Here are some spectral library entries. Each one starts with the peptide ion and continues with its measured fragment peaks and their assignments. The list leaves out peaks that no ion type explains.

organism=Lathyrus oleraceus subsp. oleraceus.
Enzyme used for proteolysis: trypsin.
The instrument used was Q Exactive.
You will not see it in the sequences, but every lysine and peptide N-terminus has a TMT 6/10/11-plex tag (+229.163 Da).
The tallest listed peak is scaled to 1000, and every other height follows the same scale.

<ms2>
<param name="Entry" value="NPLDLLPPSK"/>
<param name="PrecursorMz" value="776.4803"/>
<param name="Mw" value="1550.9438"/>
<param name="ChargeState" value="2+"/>
<mz>183.149 195.113 201.124 211.144 229.118 230.170 282.144 316.218 326.170 344.213 376.275 439.255 441.266 445.297 463.306 526.354 554.347 560.360 639.405 652.351 657.413 669.376 754.465 770.498 782.460 867.551 883.579 895.546</mz>
<intensity>37 20 15 30 20 526 22 168 146 447 133 73 73 25 79 37 46 298 28 19 1000 805 35 45 281 27 18 112</intensity>
<assignment>"int(PL-CO)" "int(PP)" "int(LD-CO)" "int(PL)" "int(LD)" "whole tag" "int(PPS)" "a1" "int(PLD)" "b1" "y1" "int(PLDL)" "b2" "y2-H2O" "y2" "a3" "b3" "y3" "y4-H2O" "b4-NH3" "y4" "b4" "a5" "y5" "b5" "a6" "y6" "b6"</assignment>
</ms2>
Match confidence: 99%

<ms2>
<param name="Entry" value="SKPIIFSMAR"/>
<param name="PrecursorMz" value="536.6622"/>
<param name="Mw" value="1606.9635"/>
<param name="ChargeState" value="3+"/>
<mz>112.087 120.081 158.092 175.119 229.129 230.170 246.156 289.207 317.202 337.734 360.170 386.261 464.229 611.298 646.464 674.460 724.381 856.602 884.596 934.518 969.687 997.681 1116.754 1144.751 1203.789 1213.770 1231.782 1607.968</mz>
<intensity>64 152 175 587 97 1000 45 87 108 129 47 46 69 142 355 51 210 533 642 400 223 628 123 304 125 150 223 462</intensity>
<assignment>"immonium R-NH3" "immonium F" "y1-NH3" "y1" "y2-NH3" "whole tag" "y2" "a1" "b1" "b2^2" "y3-NH3" "b3^2" "y4" "y5" "a2" "b2" "y6" "a4" "b4" "y8" "a5" "b5" "a6" "b6" "a7" "b7-H2O" "b7" "p"</assignment>
</ms2>
Match confidence: 99%

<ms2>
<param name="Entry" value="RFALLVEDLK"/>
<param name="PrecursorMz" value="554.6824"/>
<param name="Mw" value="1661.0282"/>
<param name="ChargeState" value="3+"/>
<mz>120.081 193.639 230.170 376.276 377.239 489.360 516.312 533.340 576.382 587.349 689.466 700.435 715.417 717.461 733.429 802.550 813.519 830.544 832.495 1030.658 1058.657 1173.683 1662.034</mz>
<intensity>138 70 726 584 190 534 171 91 258 529 1000 392 111 695 437 739 162 627 141 83 130 142 58</intensity>
<assignment>"immonium F" "b1^2" "whole tag" "y1" "y8^3" "y2" "b2-NH3" "b2" "a3" "b8^2" "a4" "b4-NH3" "y4-H2O" "b4" "y4" "a5" "b5-NH3" "b5" "y5" "a7" "b7" "b8" "p"</assignment>
</ms2>
Match confidence: 99%

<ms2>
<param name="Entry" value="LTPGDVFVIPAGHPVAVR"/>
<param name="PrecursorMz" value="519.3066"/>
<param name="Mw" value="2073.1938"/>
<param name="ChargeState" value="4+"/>
<mz>110.072 120.081 141.102 158.092 167.093 169.097 169.134 171.113 175.119 195.088 197.128 219.149 226.118 230.170 247.144 257.161 266.125 268.166 270.108 315.259 328.198 343.254 345.224 363.177 367.234 416.307 426.291 444.302 524.318 598.376 678.405 695.391 713.403 735.426 784.476 806.463 812.471 886.490 903.516 931.545 959.538 1016.603</mz>
<intensity>191 548 72 27 135 59 63 29 114 92 56 216 53 155 129 26 61 105 110 100 45 235 45 149 36 58 34 406 68 62 104 22 1000 191 24 243 271 26 630 27 100 29</intensity>
<assignment>"immonium H" "immonium F" "int(PA-CO)" "y1-NH3" "int(GH-CO)" "int(PA)" "int(PV-CO)" "int(VA)" "y1" "int(GH)" "int(PV)" "int(VF-CO)" "int(PAG)" "whole tag" "int(VF)" "y2-NH3" "int(AGH)" "int(PVA)" "int(PGD)" "a1" "y3-NH3" "b1" "y3" "int(PAGH)" "int(PVAV)" "a2" "b2-H2O" "b2" "y5-NH3" "b4" "y6" "b5-H2O" "b5" "y7" "a6" "y8" "b6" "y9-NH3" "y9" "a7" "b7" "y10"</assignment>
</ms2>
Match confidence: 99%